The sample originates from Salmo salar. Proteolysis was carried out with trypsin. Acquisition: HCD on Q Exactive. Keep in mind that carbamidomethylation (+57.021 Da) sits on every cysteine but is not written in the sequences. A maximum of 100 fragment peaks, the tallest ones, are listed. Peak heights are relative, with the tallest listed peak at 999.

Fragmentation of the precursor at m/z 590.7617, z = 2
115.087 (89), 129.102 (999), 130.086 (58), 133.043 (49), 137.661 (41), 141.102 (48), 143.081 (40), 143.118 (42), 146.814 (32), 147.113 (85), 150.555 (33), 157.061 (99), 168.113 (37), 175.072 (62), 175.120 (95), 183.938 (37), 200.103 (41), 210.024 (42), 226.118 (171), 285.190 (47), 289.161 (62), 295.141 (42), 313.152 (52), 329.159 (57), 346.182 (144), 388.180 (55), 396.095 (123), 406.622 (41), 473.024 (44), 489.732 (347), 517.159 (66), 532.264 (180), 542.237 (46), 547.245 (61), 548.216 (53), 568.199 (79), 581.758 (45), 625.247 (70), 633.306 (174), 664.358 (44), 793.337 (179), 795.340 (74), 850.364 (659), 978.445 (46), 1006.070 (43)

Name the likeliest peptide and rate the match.
SDKGCTWGGGR
Match probability: 99%
Lower-ranked matches: none found

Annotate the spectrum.
y1: 175.120
y3: 289.161
y4: 346.182
y5: 532.264
y6: 633.306
y7: 793.337
y8: 850.364
y9: 978.445
y9++: 489.732
y10++: 547.245
b4: 388.180
b5: 548.216
y4-NH3: 329.159
b3-H2O: 313.152
a2: 175.072
precursor-H2O++: 581.758
imm. C(cam): 133.043

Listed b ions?
b4 and b5.